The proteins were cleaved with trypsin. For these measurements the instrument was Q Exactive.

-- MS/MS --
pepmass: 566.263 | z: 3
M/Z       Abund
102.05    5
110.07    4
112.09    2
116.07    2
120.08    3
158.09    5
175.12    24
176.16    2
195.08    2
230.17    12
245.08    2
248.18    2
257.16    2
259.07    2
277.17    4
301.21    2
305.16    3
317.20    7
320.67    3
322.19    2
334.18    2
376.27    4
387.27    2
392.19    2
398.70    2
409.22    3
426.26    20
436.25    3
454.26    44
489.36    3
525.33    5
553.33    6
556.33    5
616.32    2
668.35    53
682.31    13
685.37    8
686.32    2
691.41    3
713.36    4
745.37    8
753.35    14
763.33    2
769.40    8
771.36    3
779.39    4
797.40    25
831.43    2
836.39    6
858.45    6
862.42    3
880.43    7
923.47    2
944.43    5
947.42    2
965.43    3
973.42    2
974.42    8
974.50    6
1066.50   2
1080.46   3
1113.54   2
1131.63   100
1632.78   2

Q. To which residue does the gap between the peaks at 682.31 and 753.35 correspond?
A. A gap of 71.04 fits alanine (A), residue mass 71.04.

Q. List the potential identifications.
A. [TMT6plex]-SHVDEM[Oxidation]ADGTSFR, very strong, 99%

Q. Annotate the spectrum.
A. 102.05 [E immonium], 110.07 [H immonium], 112.09 [R-NH3 immonium], 120.08 [F immonium], 158.09 [y1-NH3], 175.12 [y1], 230.17 [tag ion], 245.08 [int DE], 277.17 [b3²⁺], 305.16 [y2-NH3], 317.20 [b1], 322.19 [y2], 392.19 [y3-NH3], 409.22 [y3], 426.26 [a2], 436.25 [b2-H2O], 454.26 [b2], 525.33 [a3], 553.33 [b3], 668.35 [b4], 682.31 [y6], 753.35 [y7], 769.40 [a5], 779.39 [b5-H2O], 797.40 [b5], 836.39 [y8-CH4SO], 880.43 [b6-CH4SO], 944.43 [b6], 965.43 [y9-CH4SO], 1066.50 [b8-CH4SO], 1080.46 [y10-CH4SO]

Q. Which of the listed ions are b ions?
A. b1, b2, b3, b4, b5 and b6.

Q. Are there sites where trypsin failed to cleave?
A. No, none.

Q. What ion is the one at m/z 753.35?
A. Peak at m/z 753.35, assigned y7: the last 7 residues (ADGTSFR), charge 1+.

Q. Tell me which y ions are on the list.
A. y1, y2, y3, y6 and y7.